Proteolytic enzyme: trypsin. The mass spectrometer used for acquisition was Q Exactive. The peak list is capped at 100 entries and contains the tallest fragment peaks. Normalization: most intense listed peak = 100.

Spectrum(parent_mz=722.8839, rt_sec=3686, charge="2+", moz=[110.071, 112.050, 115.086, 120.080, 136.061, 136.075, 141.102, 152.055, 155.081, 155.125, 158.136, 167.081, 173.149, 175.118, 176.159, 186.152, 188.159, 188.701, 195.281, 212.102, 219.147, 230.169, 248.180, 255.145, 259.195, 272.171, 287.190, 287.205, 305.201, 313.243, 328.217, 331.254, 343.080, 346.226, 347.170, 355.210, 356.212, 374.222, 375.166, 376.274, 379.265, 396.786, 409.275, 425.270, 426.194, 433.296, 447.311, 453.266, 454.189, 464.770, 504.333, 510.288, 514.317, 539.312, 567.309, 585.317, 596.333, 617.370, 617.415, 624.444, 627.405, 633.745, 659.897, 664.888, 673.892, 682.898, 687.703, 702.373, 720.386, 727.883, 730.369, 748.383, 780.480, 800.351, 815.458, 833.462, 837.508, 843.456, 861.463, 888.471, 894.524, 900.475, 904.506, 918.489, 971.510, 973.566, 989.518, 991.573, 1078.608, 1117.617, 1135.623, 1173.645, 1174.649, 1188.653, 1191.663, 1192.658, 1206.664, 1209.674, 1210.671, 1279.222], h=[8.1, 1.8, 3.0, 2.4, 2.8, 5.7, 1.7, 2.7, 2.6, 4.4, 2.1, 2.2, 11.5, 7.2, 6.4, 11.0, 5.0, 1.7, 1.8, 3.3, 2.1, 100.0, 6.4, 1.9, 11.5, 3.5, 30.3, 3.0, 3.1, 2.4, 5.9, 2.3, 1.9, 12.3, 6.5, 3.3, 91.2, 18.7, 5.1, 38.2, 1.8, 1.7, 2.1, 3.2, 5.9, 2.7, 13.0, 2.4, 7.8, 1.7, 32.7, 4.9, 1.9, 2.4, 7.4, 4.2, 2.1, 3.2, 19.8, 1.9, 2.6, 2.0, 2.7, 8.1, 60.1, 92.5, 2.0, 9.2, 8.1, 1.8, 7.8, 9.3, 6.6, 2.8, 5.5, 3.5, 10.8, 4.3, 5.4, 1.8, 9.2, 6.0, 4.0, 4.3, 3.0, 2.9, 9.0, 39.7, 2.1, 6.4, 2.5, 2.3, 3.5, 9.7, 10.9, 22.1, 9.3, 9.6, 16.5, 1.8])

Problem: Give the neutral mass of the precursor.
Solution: Neutral mass: 1443.753 Da; formula: (m/z − 1.00728) × 2.

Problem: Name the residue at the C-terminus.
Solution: K = lysine.

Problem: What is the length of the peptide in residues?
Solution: 10 residues.

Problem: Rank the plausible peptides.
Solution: (tmt)-GS(ph)PGGYLGAK(tmt) (very strong, 99%)

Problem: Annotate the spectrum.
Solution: 136.075: imm(Y), 155.081: int(PG), 212.102: int(PGG), 230.169: intact tag, 259.195: a1+, 287.190: b1+, 356.212: b2-H3PO4+, 375.166: int(PGGY), 376.274: y1+, 426.194: a2+, 447.311: y2+, 453.266: b3-H3PO4+, 454.189: b2+, 504.333: y3+, 510.288: b4-H3PO4+, 567.309: b5-H3PO4+, 617.415: y4+, 673.892: precursor-H3PO4++, 730.369: b6-H3PO4+, 780.480: y5+, 837.508: y6+, 843.456: b7-H3PO4+, 894.524: y7+, 900.475: b8-H3PO4+, 971.510: b9-H3PO4+, 991.573: y8+